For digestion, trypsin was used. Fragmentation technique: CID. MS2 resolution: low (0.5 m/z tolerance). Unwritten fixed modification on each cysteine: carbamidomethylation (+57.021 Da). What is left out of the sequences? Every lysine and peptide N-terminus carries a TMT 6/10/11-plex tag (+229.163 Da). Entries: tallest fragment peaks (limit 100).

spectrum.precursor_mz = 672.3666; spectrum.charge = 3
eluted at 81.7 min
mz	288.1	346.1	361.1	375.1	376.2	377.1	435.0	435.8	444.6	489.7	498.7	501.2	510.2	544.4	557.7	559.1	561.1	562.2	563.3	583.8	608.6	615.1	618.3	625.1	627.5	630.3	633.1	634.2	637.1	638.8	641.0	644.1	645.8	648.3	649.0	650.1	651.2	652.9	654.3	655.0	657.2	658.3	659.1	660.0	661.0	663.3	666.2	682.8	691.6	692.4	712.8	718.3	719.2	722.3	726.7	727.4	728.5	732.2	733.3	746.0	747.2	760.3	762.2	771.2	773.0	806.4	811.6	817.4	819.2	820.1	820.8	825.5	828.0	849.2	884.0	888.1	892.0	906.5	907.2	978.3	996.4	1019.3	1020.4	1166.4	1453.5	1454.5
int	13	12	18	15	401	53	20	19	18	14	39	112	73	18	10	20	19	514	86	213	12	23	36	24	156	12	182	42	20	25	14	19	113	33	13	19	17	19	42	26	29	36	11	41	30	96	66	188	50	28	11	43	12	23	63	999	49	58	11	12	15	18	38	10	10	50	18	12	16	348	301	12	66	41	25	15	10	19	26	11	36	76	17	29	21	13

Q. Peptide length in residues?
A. Number of residues: 14.

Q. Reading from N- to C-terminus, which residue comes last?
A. The residue is lysine (K).

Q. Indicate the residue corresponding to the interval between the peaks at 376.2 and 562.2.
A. Subtraction gives 186.0, which matches the residue mass of tryptophan (W) (186.1).

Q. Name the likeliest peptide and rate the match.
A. SQSTVSSIFSEAWK (98%)

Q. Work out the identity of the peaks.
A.
376.2 y1
377.1 y1 13C
498.7 y6(2+)
501.2 b8-18(2+)
510.2 b8(2+)
562.2 y2
563.3 y2 13C
583.8 b9(2+)
618.3 b10-18(2+)
627.5 b10(2+)
633.1 y3 or b4
682.8 b11-18(2+) or y10-18(2+)
718.3 b12-18(2+)
727.4 b12(2+)
732.2 b5
733.3 b5 13C
762.2 y4
820.1 b13(2+)
849.2 y5
996.4 y6
1019.3 b8
1020.4 b8 13C
1166.4 b9
1453.5 b12
1454.5 b12 13C

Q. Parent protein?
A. Ras association (RalGDS/AF-6) and pleckstrin homology domains 1 (Raph1, F2Z3U3), residues 570 to 583.

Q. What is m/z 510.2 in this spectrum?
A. Ion: b8(2+). m/z: 510.2. Corresponds to the first 8 residues (SQSTVSSI), charge 2+.